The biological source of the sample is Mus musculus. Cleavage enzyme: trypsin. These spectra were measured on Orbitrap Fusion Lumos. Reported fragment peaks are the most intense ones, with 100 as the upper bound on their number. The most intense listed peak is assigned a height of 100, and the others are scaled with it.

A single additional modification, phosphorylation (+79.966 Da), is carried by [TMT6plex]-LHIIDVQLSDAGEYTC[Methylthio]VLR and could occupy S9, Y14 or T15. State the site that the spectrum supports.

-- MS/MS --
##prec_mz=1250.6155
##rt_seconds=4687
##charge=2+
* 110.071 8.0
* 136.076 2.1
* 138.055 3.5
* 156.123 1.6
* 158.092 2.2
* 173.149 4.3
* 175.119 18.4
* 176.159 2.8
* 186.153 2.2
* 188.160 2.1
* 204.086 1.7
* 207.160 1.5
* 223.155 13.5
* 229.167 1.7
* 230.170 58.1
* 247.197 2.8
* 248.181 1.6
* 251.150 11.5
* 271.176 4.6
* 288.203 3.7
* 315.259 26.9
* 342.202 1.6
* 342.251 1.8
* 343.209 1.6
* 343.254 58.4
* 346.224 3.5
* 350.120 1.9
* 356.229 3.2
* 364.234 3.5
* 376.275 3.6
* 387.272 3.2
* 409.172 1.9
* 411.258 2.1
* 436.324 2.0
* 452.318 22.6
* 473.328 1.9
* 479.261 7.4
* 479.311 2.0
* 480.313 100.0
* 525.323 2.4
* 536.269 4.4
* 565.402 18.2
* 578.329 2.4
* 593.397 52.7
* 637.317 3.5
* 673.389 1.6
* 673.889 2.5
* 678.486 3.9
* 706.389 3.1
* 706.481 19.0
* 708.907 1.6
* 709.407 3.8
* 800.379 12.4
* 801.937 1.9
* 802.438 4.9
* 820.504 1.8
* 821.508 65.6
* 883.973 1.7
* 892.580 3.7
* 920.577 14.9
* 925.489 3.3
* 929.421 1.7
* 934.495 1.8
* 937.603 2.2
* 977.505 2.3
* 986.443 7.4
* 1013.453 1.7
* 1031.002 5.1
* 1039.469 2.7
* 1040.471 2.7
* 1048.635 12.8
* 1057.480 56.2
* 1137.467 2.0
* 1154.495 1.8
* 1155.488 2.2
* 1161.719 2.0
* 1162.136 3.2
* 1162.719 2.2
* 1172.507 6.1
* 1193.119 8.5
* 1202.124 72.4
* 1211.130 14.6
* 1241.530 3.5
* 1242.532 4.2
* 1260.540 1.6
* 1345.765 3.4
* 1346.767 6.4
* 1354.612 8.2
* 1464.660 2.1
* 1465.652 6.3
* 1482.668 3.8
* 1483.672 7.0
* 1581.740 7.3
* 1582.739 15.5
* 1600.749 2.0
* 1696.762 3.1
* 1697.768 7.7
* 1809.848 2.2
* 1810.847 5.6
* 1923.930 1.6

The fragment evidence, y(6) at 800.379, y(8) at 986.443 and y(10) at 1172.507, agrees with S9 but not with Y14. Ion(s) y(6) at 800.379, y(8) at 986.443 and y(10) at 1172.507: match for S9, no match for T15. The modification resides on S9; written in full, [TMT6plex]-LHIIDVQLS[Phospho]DAGEYTC[Methylthio]VLR.

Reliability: almost certain
Fragment ions:
| m/z | ion |
|---|---|
| 480.31 | b(2) |
| 821.51 | b(5) |
| 343.25 | b(1) |
| 230.17 | tag ion |
| 1057.48 | y(9) |
| 593.40 | b(3) |
| 315.26 | a(1) |
| 452.32 | a(2) |
| 706.48 | b(4) |
| 175.12 | y(1) |
| 565.40 | a(3) |
| 920.58 | b(6) |
| 223.16 | internal HI-CO |
| 1048.64 | b(7) |
| 800.38 | y(6) |
| 251.15 | internal HI |
| 1354.61 | y(12)-H3PO4 |
| 110.07 | imm H |
| 986.44 | y(8) |
| 479.26 | internal HIID |
| 1581.74 | y(14)-H3PO4 |
| 1172.51 | y(10) |
| 271.18 | y(2)-NH3 |
| 536.27 | y(4) |
| 1242.53 | y(11)-H3PO4 M+1 |
| 678.49 | a(4) |
| 1482.67 | y(13)-H3PO4 |
| 892.58 | a(6) |
| 288.20 | y(2) |
| 637.32 | y(5) |
| 1241.53 | y(11)-H3PO4 |
| 364.23 | internal HII |
| 1345.77 | b(10)-H3PO4 |
| 387.27 | y(3) |
| 1696.76 | y(15)-H3PO4 |
| 1040.47 | y(9)-H2O M+1 |
| 1039.47 | y(9)-H2O |
| 673.89 | b(10)-H3PO4++ M+1 |
| 1162.72 | b(8) M+1 |
| 158.09 | y(1)-NH3 |
| 1155.49 | y(10)-NH3 |
| 1809.85 | y(16)-H3PO4 |
| 136.08 | imm Y |
| 1161.72 | b(8) |
| 801.94 | b(13)-H3PO4++ |
| 350.12 | internal TC[Methylthio]V |
| 1154.50 | y(10)-H2O |
| 929.42 | y(7) |
| 708.91 | b(11)-H3PO4++ |
| 673.39 | b(10)-H3PO4++ |
| 342.20 | internal IID |